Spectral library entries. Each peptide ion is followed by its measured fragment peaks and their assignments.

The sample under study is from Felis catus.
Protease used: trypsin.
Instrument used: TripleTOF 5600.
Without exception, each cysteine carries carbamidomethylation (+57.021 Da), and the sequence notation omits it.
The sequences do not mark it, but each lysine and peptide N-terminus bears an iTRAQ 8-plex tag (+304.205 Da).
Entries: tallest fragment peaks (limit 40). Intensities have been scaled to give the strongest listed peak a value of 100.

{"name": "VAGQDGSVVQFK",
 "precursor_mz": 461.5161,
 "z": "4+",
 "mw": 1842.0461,
 "moz": [404.278, 305.211, 451.316, 475.311, 201.184, 143.102, 219.194, 145.104, 598.389, 532.344, 598.372, 242.077, 376.284, 205.189, 203.183, 901.464, 129.067, 221.194, 231.117, 284.092, 139.087, 919.481, 101.072, 141.093, 186.088, 260.086, 129.103, 403.281, 660.405, 901.490, 709.422, 233.134, 304.224, 136.075, 549.367, 223.201, 147.112, 341.145, 149.117, 227.069],
 "int": [100, 67, 50, 41, 38, 20, 20, 19, 16, 15, 15, 14, 14, 14, 13, 12, 11, 10, 10, 10, 9, 9, 9, 9, 8, 8, 8, 8, 8, 8, 8, 8, 8, 8, 7, 7, 7, 7, 7, 7],
 "label": ["b1", "whole tag", "y1", "b2", "", "", "", "", "y2", "b3", "", "", "a1", "", "", "b7-H2O", "AG internal", "", "", "", "", "b7", "immonium Q", "", "GQ internal", "", "", "", "b4", "", "y3-NH3", "", "", "", "", "", "", "", "", ""]}
Posterior probability: 99%